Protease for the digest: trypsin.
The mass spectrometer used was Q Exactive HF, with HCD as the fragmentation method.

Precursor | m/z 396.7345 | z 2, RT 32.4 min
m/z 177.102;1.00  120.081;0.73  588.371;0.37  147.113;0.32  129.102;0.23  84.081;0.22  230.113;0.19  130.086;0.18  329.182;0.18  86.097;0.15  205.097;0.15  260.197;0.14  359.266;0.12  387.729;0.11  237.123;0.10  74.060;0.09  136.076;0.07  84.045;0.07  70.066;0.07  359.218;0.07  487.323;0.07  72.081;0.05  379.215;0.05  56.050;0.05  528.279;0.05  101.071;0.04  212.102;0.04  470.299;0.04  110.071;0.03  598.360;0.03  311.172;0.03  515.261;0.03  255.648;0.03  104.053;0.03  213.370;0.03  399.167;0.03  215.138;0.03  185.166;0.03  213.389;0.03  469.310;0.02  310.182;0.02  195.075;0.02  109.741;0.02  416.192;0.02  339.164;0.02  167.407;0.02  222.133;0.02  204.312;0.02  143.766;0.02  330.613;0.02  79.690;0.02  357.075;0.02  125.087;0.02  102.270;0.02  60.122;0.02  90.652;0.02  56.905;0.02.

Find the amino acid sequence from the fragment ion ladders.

Neutral mass 791.454 Da (precursor m/z 396.7345, 2+).

From a start of water plus a proton (19.018), the y ions read from the C-terminal end:
y1 147.113: +128.095 = K
y2 260.197: +113.084 = L/I
y3 359.266: +99.069 = V
y4 487.323: +128.057 = Q
y5 588.371: +101.048 = T
Intact peptide (MH+) less the final y ion: 204.09 = a gap consistent with F + G

Putting the steps together: [204.09]TQVLK. This is not a full sequence. L stands for leucine or isoleucine, which have the same mass.

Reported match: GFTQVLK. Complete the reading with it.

GF accounts for the 204.09 gap (calc. 204.090).
Total: 791.454 Da calculated, 791.454 Da from the precursor.

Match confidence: firm, 98%
Annotation: [(72.081, "Imm-V"), (74.060, "Imm-T"), (84.045, "Imm-Q-NH3"), (84.081, "Imm-K-NH3"), (86.097, "Imm-L/I"), (101.071, "Imm-Q"), (120.081, "Imm-F"), (129.102, "y1-H2O"), (130.086, "y1-NH3"), (147.113, "y1"), (177.102, "a2"), (205.097, "b2"), (212.102, "internal TQ-H2O"), (230.113, "internal TQ"), (260.197, "y2"), (311.172, "internal TQV-H2O"), (329.182, "internal TQV"), (359.218, "y6-H2O^2"), (359.266, "y3"), (387.729, "prec-H2O^2"), (416.192, "b4-H2O"), (469.310, "y4-H2O"), (470.299, "y4-NH3"), (487.323, "y4"), (515.261, "b5-H2O"), (588.371, "y5")]